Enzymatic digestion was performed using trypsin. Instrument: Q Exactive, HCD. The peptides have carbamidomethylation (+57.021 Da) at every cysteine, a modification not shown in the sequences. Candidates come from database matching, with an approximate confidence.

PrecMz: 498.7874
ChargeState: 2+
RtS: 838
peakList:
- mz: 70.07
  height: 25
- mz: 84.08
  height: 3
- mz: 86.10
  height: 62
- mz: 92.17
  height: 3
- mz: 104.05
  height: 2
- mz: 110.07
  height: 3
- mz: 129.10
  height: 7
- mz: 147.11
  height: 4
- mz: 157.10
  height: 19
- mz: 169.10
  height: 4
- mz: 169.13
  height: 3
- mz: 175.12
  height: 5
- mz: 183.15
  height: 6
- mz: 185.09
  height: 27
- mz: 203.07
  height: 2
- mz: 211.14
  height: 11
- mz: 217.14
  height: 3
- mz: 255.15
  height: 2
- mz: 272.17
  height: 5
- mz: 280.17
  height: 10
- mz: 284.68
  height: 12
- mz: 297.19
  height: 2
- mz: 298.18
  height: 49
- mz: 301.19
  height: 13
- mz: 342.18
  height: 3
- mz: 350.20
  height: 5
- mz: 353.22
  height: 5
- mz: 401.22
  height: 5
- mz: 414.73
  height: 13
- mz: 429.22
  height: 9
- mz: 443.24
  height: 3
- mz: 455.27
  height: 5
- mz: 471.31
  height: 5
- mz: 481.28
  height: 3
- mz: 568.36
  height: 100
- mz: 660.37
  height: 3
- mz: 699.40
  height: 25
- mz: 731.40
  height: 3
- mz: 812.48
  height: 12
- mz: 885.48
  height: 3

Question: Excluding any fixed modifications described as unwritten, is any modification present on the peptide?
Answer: Modifications to report: none.

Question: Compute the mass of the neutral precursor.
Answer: With 1.00728 as the proton mass, (m/z − 1.00728) × 2 = 995.560 Da.

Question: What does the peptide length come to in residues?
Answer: Number of residues: 9.

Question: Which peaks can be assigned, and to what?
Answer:
- y1, 175.12
- y2, 272.17
- y4, 471.31
- y5, 568.36
- y5 2+, 284.68
- y6, 699.40
- y6 2+, 350.20
- y7, 812.48
- y8 2+, 455.27
- b2, 185.09
- b3, 298.18
- b4, 429.22
- y2-NH3, 255.15
- b3-H2O, 280.17
- a2, 157.10
- a4, 401.22
- int PA, 169.10
- int PL-CO, 183.15
- int PL, 211.14
- int PAK, 297.19
- int PLM, 342.18
- imm. P, 70.07
- imm. K-NH3, 84.08
- imm. L/I, 86.10
- imm. M, 104.05

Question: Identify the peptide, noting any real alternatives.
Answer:
* SPLMPAKPR	99%

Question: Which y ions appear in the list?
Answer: y1, y2, y4, y5, y6, y7 and y8.

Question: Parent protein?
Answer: Myelin-associated oligodendrocyte basic protein (Mobp, Q9D2P8), residues 98 to 106.